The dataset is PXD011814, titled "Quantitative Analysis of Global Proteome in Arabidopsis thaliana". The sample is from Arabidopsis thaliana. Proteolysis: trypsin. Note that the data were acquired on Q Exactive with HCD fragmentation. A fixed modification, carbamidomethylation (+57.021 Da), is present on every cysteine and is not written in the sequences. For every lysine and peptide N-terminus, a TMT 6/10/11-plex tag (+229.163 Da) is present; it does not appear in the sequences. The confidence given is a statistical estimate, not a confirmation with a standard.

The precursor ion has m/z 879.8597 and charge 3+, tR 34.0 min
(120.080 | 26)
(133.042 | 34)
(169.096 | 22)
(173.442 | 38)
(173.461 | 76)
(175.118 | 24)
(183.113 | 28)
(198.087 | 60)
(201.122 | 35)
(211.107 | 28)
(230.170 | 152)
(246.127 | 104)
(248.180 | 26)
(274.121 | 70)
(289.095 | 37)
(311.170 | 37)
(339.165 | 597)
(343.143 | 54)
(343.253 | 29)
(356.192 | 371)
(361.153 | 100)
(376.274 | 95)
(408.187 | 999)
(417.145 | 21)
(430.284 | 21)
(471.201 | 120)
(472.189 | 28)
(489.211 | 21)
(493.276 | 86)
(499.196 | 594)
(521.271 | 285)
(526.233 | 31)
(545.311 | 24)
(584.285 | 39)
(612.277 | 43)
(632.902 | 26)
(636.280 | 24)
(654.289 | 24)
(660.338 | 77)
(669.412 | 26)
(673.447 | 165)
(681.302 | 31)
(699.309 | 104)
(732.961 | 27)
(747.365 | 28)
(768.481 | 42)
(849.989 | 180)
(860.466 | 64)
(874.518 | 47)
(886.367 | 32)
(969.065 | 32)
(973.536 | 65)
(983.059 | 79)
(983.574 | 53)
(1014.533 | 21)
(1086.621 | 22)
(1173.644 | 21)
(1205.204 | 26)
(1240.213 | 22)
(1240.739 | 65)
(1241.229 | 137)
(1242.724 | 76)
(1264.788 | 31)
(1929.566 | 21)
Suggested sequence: LSDDSLLLSSISFKPSLK
Estimated probability: 90%
Other candidates: nothing close
Mods: only the fixed ones
Explained intensity: 15%
Cleavages seen: 11 of 17
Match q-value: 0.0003
Protein: Ubiquitin-like domain-containing CTD phosphatase (At4g06599, Q8W3M6)
Residues: 74-91
Species: Arabidopsis thaliana
Assigned peaks:
120.08	imm. F
230.17	cleaved tag
343.25	b1
376.27	y1
430.28	b2
545.31	b3
632.90	y7++
660.34	b4
673.45	y4
732.96	y9++
747.37	b5
973.54	b7
983.06	b14++
1086.62	b8
1173.64	b9
1264.79	y7